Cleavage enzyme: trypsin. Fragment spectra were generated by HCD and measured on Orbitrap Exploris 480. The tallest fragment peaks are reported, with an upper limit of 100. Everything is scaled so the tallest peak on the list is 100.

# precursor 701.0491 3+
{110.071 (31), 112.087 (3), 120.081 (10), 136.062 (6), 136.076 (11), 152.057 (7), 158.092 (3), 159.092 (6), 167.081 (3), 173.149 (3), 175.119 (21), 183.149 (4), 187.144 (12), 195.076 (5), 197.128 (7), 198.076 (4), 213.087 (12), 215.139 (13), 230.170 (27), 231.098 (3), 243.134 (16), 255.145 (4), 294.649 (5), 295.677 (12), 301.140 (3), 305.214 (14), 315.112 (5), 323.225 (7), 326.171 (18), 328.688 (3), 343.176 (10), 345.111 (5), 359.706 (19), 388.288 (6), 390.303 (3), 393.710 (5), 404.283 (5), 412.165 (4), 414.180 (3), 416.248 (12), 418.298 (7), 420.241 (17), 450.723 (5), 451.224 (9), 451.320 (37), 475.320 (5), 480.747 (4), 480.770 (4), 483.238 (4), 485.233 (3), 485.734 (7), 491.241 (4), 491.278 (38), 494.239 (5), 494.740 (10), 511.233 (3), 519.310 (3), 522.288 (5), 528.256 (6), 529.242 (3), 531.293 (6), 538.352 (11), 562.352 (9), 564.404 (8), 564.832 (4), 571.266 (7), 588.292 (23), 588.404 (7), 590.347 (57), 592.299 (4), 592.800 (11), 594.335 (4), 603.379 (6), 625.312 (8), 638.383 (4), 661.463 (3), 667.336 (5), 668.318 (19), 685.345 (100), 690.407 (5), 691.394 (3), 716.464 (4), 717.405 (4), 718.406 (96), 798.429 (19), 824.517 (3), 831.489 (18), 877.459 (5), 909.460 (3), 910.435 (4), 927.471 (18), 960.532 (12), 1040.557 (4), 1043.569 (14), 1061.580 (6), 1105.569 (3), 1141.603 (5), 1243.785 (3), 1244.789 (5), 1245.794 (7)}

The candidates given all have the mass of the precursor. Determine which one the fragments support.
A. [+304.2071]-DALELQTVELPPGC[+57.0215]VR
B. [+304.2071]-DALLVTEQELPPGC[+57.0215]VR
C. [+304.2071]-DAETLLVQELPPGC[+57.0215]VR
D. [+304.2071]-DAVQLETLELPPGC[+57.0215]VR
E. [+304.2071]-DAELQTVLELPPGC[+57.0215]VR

Candidate D: [+304.2071]-DAVQLETLELPPGC[+57.0215]VR. b and y ions with a match: 10 for A, 11 for B, 10 for C, 17 for D and 12 for E.

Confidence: 0.99
What each peak is:
175.119,y1
491.241,y4
588.292,y5
294.649,y5++
685.345,y6
343.176,y6++
798.429,y7
927.471,y8
1040.557,y9
1141.603,y10
420.241,b1
491.278,b2
590.347,b3
718.406,b4
831.489,b5
960.532,b6
1061.580,b7
158.092,y1-NH3
571.266,y5-NH3
668.318,y6-NH3
909.460,y8-H2O
1043.569,b7-H2O
562.352,a3
690.407,a4
187.144,int TL-CO
197.128,int TL-H2O
213.087,int ET-H2O
215.139,int TL
231.098,int ET
243.134,int LE
315.112,int PGC[+57.0215]
412.165,int PPGC[+57.0215]
414.180,int PGC[+57.0215]V
511.233,int PPGC[+57.0215]V
112.087,immonium R-NH3
305.214,tag ion